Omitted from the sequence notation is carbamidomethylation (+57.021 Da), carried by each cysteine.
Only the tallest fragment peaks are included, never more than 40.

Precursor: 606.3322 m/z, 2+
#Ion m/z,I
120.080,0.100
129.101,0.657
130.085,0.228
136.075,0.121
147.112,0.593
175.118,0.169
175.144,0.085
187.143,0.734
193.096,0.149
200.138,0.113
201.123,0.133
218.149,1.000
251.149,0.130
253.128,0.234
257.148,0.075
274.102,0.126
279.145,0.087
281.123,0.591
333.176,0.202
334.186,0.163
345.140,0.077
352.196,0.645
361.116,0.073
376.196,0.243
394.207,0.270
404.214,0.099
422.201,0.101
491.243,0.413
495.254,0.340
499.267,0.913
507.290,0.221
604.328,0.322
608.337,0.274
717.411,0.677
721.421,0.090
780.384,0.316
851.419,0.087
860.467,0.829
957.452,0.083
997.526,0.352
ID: TIHE(+14.02)LISADAK
Match confidence: strong
PTMs: methylation on E4 | Elemental formula: C53H90N14O18 | Calculated monoisotopic mass: 1210.6558 Da | Share of listed intensity explained: 89% | Bonds covered: 9 of 10 | From protein: Iron-sulfur cluster carrier protein (Fjoh_1327, A5FKB6) | Protein's organism: Flavobacterium johnsoniae | Observed mass: 1210.650 Da
Peak annotations:
* 129.101 = y1-H2O
* 130.085 = y1-NH3
* 147.112 = y1
* 187.143 = a2
* 200.138 = y2-H2O
* 201.123 = y2-NH3
* 218.149 = y2
* 251.149 = int(IH)
* 253.128 = int(HE(+14.02)-CO)
* 257.148 = int(E(+14.02)L)
* 274.102 = int(SAD)
* 281.123 = int(HE(+14.02))
* 333.176 = y3
* 334.186 = b3-H2O
* 345.140 = int(SADA)
* 352.196 = b3
* 376.196 = int(IHE(+14.02)-H2O)
* 394.207 = int(IHE(+14.02))
* 404.214 = y4
* 491.243 = y5
* 495.254 = b4
* 499.267 = y9 2+
* 507.290 = int(IHE(+14.02)L)
* 604.328 = y6
* 608.337 = b5
* 717.411 = y7
* 721.421 = b6
* 860.467 = y8
* 997.526 = y9

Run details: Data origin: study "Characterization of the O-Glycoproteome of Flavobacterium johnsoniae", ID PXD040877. This one is from Flavobacterium johnsoniae UW101. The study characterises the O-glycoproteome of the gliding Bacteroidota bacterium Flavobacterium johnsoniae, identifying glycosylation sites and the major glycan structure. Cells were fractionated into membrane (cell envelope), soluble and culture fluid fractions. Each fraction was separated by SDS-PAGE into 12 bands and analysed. Sample details: strain: UW101; material: soluble fraction; extract: SDS-PAGE gel bands, trypsin digest. Proteolysis: trypsin. The instrument used was Orbitrap Fusion Lumos.